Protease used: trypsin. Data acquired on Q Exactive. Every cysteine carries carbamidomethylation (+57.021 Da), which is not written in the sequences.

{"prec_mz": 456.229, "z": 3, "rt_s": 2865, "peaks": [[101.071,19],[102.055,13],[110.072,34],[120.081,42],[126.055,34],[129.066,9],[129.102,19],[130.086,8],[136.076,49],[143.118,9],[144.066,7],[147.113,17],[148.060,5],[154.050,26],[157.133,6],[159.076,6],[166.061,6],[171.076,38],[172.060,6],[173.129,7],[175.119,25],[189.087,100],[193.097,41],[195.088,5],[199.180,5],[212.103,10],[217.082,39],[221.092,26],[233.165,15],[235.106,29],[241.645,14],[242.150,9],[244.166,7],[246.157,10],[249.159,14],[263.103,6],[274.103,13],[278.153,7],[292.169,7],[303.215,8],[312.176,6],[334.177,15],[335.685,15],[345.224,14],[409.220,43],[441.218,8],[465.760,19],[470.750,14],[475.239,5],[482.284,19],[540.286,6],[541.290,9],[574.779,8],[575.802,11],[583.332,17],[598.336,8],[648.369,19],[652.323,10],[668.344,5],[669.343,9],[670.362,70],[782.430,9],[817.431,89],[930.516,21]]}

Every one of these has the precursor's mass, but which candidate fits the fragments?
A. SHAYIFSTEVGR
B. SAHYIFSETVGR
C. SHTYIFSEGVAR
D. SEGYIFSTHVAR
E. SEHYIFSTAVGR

D
b and y ions matched in the spectrum: 1 for A, 2 for B, 3 for C, 16 for D and 3 for E.

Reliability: firm, 99%
Marked peaks:
175.12 → y1 +R
246.16 → y2 +A
345.22 → y3 +V
482.28 → y4 +H
241.65 → y4^2
583.33 → y5 +T
292.17 → y5^2
670.36 → y6 +S
335.69 → y6^2
817.43 → y7 +F
409.22 → y7^2
930.52 → y8 +I
465.76 → y8^2
575.80 → y10^2 +GY
217.08 → b2 +SE
274.10 → b3 +G
189.09 → a2
193.10 → internal-GY-CO
221.09 → internal-GY
235.11 → internal-FS
334.18 → internal-GYI
102.06 → immonium E
110.07 → immonium H
120.08 → immonium F
136.08 → immonium Y